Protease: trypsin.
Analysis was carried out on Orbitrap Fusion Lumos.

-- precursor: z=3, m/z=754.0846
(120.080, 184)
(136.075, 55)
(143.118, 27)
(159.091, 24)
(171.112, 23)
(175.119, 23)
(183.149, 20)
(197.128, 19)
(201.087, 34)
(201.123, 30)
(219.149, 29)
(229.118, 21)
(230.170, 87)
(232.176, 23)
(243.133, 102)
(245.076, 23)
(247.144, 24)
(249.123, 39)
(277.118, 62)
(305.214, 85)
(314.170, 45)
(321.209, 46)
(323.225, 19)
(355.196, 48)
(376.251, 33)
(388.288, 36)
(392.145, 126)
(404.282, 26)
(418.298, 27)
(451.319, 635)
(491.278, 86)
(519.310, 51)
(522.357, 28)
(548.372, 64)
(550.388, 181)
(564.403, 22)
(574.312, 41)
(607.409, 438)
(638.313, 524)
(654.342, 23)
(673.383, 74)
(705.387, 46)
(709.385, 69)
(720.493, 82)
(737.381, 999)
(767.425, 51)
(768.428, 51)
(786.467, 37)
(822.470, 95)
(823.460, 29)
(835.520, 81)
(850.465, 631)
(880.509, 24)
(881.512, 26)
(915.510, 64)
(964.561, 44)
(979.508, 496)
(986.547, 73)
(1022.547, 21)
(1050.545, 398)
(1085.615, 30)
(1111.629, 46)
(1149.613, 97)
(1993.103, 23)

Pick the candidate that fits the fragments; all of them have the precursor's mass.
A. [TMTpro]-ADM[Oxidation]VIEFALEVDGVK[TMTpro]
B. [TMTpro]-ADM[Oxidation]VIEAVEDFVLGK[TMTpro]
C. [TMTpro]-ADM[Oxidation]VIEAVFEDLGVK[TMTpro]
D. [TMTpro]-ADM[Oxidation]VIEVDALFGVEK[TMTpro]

C fits best. Per candidate, the matched b and y ions number 9 for A, 11 for B, 15 for C and 7 for D.

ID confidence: 0.99
Identified fragments:
120.08	Imm-F
143.12	int(AV-CO)
171.11	int(AV)
201.09	int(EA)
201.12	int(DL-CO)
219.15	int(VF-CO)
229.12	int(DL)
243.13	int(IE)
245.08	int(ED)
247.14	int(VF)
249.12	int(FE-CO)
277.12	int(FE)
305.21	tag ion
314.17	int(IEA)
376.25	b1+
392.15	int(FED)
451.32	y1+
491.28	b2+
550.39	y2+
574.31	b3-CH4SO+
607.41	y3+
638.31	b3+
673.38	b4-CH4SO+
709.39	a4+
720.49	y4+
737.38	b4+
786.47	b5-CH4SO+
822.47	a5+
835.52	y5+
850.47	b5+
915.51	b6-CH4SO+
964.56	y6+
979.51	b6+
986.55	b7-CH4SO+
1022.55	a7+
1050.55	b7+
1085.62	b8-CH4SO+
1111.63	y7+
1149.61	b8+